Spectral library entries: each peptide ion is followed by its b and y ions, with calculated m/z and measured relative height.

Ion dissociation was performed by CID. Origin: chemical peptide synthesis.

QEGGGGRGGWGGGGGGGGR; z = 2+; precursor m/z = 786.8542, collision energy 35
346.18 1 y4
403.20 1 y5
460.23 2 y6
517.25 3 y7
544.26 1 y13(2+)
557.24 2 b13(2+)
572.77 1 y14(2+)
574.27 5 y8
601.28 2 y15(2+)
614.27 3 b15(2+)
629.79 3 y16(2+)
631.29 12 y9
642.30 4 b7
658.30 100 y17(2+)
699.32 5 b8
722.82 4 y18(2+)
756.34 5 b9
817.37 5 y10
874.39 7 y11
931.41 22 y12
942.42 2 b10
999.44 2 b11
1056.46 1 b12
1113.48 1 b13
1170.50 1 b14
1398.59 4 b18

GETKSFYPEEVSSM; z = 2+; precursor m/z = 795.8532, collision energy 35
237.09 2 y2
288.12 1 b3
324.12 4 y3
423.19 2 y4
455.72 5 b8(2+)
503.25 2 b5
552.23 2 y5
584.76 3 b10(2+)
634.30 3 b11(2+)
650.31 13 b6
677.81 4 b12(2+)
681.28 2 y6
702.82 9 y12(2+)
721.33 3 b13(2+)
767.34 3 y13(2+)
778.33 100 y7
813.38 77 b7
910.43 2 b8
941.39 21 y8
1039.47 5 b9
1088.46 2 y9
1168.52 12 b10
1175.49 4 y10
1267.58 23 b11
1354.62 8 b12

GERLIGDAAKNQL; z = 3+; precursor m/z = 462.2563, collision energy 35
187.07 3 b2
285.17 5 b5(2+)
287.17 2 y5(2+)
322.69 8 y6(2+)
343.17 2 b3
371.20 10 b7(2+)
374.20 2 y3
380.20 3 y7(2+)
406.72 27 b8(2+)
408.71 5 y8(2+)
442.24 26 b9(2+)
456.26 3 b4
502.30 15 y4
506.28 4 b10(2+)
521.80 2 y10(2+)
563.30 7 b11(2+)
569.34 12 b5
573.34 21 y5
599.85 3 y11(2+)
626.36 7 b6
627.33 100 b12(2+)
644.37 6 y6
741.39 11 b7
812.43 3 b8
816.42 2 y8
883.46 1 b9

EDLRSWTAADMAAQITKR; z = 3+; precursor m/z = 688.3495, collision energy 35
358.72 25 y6(2+)
394.19 17 b6(2+)
404.26 25 y3
459.76 50 y8(2+)
517.35 58 y4
552.80 8 y10(2+)
573.26 33 b10(2+)
601.29 33 b5
638.78 8 b11(2+)
645.40 75 y5
716.44 100 y6
775.39 17 y14(2+)
787.37 92 b6
888.42 17 b7
918.52 17 y8
959.46 17 b8
1030.50 17 b9
1033.55 25 y9
1104.58 8 y10
1145.52 42 b10

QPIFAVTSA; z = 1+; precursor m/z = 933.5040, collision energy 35
339.20 5 b3
377.20 2 y4
486.27 12 b4
557.31 24 b5
595.31 14 y6
656.38 100 b6
757.42 69 b7
844.46 93 b8

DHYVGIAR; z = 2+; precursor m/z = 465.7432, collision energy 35
175.12 7 y1
246.16 5 y2
253.09 65 b2
343.17 4 b6(2+)
359.24 3 y3
378.69 1 b7(2+)
408.23 46 y7(2+)
416.26 75 y4
515.33 64 y5
572.25 2 b5
678.39 100 y6
685.33 3 b6
756.37 3 b7

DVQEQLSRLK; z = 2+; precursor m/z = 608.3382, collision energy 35
215.10 9 b2
260.20 7 y2
343.16 11 b3
372.74 2 y6(2+)
416.30 11 y3
437.26 3 y7(2+)
472.20 11 b4
478.74 5 b8(2+)
501.29 38 y8(2+)
503.33 37 y4
535.29 2 b9(2+)
550.82 100 y9(2+)
600.26 14 b5
616.41 27 y5
713.35 9 b6
744.47 41 y6
800.38 3 b7
873.52 40 y7
956.48 26 b8
1001.57 13 y8
1069.56 26 b9

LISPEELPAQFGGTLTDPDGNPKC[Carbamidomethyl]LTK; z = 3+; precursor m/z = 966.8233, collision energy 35
314.21 1 b3
459.25 3 y8(2+)
565.29 9 y10(2+)
669.35 4 b6
746.42 3 y6
782.43 6 b7
837.41 4 y16(2+)
910.95 6 y17(2+)
917.49 3 y8
1010.49 1 y19(2+)
1059.02 100 y20(2+)
1115.56 19 y21(2+)
1129.57 9 y10
1180.08 13 y22(2+)
1244.59 6 y11
1293.13 43 y24(2+)
1336.65 48 y25(2+)

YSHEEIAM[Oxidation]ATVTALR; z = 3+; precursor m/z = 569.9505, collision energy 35
175.12 2 y1
251.10 1 b2
280.18 2 y5(2+)
288.20 9 y2
330.71 5 y6(2+)
359.24 27 y3
366.22 6 y7(2+)
388.16 3 b3
415.69 2 b7(2+)
439.74 12 y8(2+)
460.29 100 y4
475.26 24 y9(2+)
489.21 44 b8(2+)
517.20 6 b4
524.72 27 b9(2+)
531.80 5 y10(2+)
559.36 59 y5
575.25 3 b10(2+)
596.32 2 y11(2+)
624.78 35 b11(2+)
646.25 3 b5
660.40 36 y6
675.31 24 b12(2+)
710.82 8 b13(2+)
729.37 2 y13(2+)
731.44 34 y7
759.33 14 b6
767.37 6 b14(2+)
830.37 17 b7
878.48 5 y8
977.40 7 b8
1048.44 6 b9
1149.49 2 b10

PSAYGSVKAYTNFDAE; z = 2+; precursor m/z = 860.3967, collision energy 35
256.13 1 b3
334.12 3 y3
419.19 5 b4
431.23 1 b9(2+)
476.21 3 b5
481.19 6 y4
563.25 3 b6
579.28 2 y10(2+)
595.24 4 y5
620.30 2 b12(2+)
622.79 2 y11(2+)
651.30 1 y12(2+)
662.31 12 b7
693.84 5 b13(2+)
696.28 13 y6
732.84 2 y13(2+)
751.35 100 b14(2+)
768.35 3 y14(2+)
786.87 41 b15(2+)
790.41 11 b8
811.87 3 y15(2+)
930.38 6 y8
1024.51 30 b10
1058.48 15 y9
1125.56 13 b11
1157.55 5 y10
1239.60 11 b12
1244.58 4 y11
1301.60 12 y12
1386.67 6 b13
1464.66 3 y13
1501.70 2 b14
1535.70 2 y14

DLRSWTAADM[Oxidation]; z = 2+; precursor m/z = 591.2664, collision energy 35
229.12 2 b2
281.08 48 y2
352.12 34 y3
385.22 19 b3
415.71 2 b7(2+)
423.15 37 y4
451.23 1 b8(2+)
472.25 24 b4
477.21 4 y8(2+)
508.74 10 b9(2+)
524.20 41 y5
533.75 10 y9(2+)
658.33 41 b5
710.28 5 y6
759.38 53 b6
797.31 17 y7
830.42 80 b7
901.45 100 b8
953.41 7 y8
1016.48 47 b9

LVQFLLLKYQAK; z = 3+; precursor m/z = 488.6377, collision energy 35
213.16 7 b2
341.22 1 b3
432.27 1 y7(2+)
562.35 6 y9(2+)
626.38 100 y10(2+)
675.91 8 y11(2+)

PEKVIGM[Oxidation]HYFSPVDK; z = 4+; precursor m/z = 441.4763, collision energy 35
131.57 6 y2(2+)
147.11 8 y1
227.10 10 b2
229.63 21 y4(2+)
262.14 10 y2
273.15 8 y5(2+)
284.18 10 b5(2+)
303.49 10 b8(3+)
312.69 15 b6(2+)
346.68 4 y6(2+)
355.20 6 b3
357.85 17 b9(3+)
361.21 10 y3
399.52 8 y10(3+)
406.87 52 b10(3+)
428.22 33 y7(2+)
435.88 15 b11(3+)
454.74 100 b8(2+)
458.26 56 y4
468.23 12 b12(3+)
470.24 4 y12(3+)
496.75 4 y8(2+)
501.26 2 b13(3+)
512.93 8 y13(3+)
536.27 29 b9(2+)
539.60 21 b14(3+)
545.29 73 y5
555.95 17 y14(3+)
567.35 6 b5
570.26 4 y9(2+)
598.77 19 y10(2+)
609.80 25 b10(2+)
653.32 46 b11(2+)
655.32 8 y11(2+)
692.36 29 y6
701.84 4 b12(2+)
751.38 6 b13(2+)
855.42 4 y7

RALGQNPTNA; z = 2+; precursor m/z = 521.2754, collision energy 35
204.10 12 y2
228.15 3 b2
305.15 3 y3
341.23 9 b3
369.21 3 b7(2+)
398.25 7 b4
402.20 52 y4
419.73 17 b8(2+)
476.75 100 b9(2+)
526.31 5 b5
640.35 66 b6
644.30 7 y6
701.32 9 y7
737.41 3 b7
814.41 5 y8
838.45 40 b8